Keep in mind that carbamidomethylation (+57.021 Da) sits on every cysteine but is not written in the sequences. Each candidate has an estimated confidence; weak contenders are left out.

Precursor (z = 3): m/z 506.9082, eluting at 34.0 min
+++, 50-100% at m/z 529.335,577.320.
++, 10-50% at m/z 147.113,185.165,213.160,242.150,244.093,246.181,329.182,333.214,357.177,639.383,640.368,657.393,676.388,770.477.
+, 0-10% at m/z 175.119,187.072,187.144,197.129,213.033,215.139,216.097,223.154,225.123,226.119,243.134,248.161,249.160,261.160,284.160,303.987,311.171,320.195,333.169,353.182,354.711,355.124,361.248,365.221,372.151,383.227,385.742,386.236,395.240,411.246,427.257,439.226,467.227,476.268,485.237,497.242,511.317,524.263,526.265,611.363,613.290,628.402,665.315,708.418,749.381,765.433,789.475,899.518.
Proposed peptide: KGDYIEAESSYTR (prob. 60%)
Observed mass: 1517.703 Da
Peak annotations:
  175.12 y1
  439.23 y3
  526.27 y4
  613.29 y5
Probable co-eluting peptide: GGEIQPVSVK/2 at m/z 507.28, with y1 147.11, b3 244.09, y2 246.18, y3 333.21, b4 357.18, b5 485.24, y5 529.34, y6 657.39, y7 770.48, y8 899.52

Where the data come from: The sample comes from Bos taurus. Sample conditions: material: testes parenchyma. Proteins were subjected to digestion with trypsin. Tandem mass spectra were obtained on Q Exactive by means of HCD fragmentation.